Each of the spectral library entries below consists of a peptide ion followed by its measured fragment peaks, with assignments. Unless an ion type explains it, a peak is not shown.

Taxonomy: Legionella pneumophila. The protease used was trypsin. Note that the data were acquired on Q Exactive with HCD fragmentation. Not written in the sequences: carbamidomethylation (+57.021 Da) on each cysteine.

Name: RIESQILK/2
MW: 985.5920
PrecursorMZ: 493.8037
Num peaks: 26
101.071 3 imm. Q
101.108 2 imm. K
129.102 48 y1-H2O
130.086 38 y1-NH3
147.113 69 y1
242.186 5 y2-H2O
260.197 32 y2
298.661 4 b5-H2O++
307.666 5 b5++
364.208 4 b6++
373.281 6 y3
468.256 3 b4-H2O
484.799 2 parent-H2O++
485.289 6 parent-NH3++
486.267 7 b4
586.331 4 a5
597.298 3 b5-NH3
614.326 87 b5
699.415 41 a6
710.383 5 b6-NH3
717.415 2 y6
727.410 100 b6
812.499 30 a7
823.467 2 b7-NH3
830.498 2 y7
840.494 53 b7
Match probability: 0.99

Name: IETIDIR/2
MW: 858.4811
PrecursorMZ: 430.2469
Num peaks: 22
102.055 5 imm. E
158.092 2 y1-NH3
175.119 14 y1
201.123 6 internal ID-CO
213.087 2 internal ET-H2O
215.139 58 a2
229.118 7 internal ID
231.097 2 internal ET
243.134 27 b2
271.176 3 y2-NH3
288.203 100 y2
326.171 3 b3-H2O
330.166 4 internal TID
344.181 3 b3
386.203 2 y3-NH3
403.230 12 y3
516.314 7 y4
554.282 1 b5-H2O
599.351 2 y5-H2O
617.362 71 y5
728.394 17 y6-H2O
746.404 36 y6
Match probability: 0.99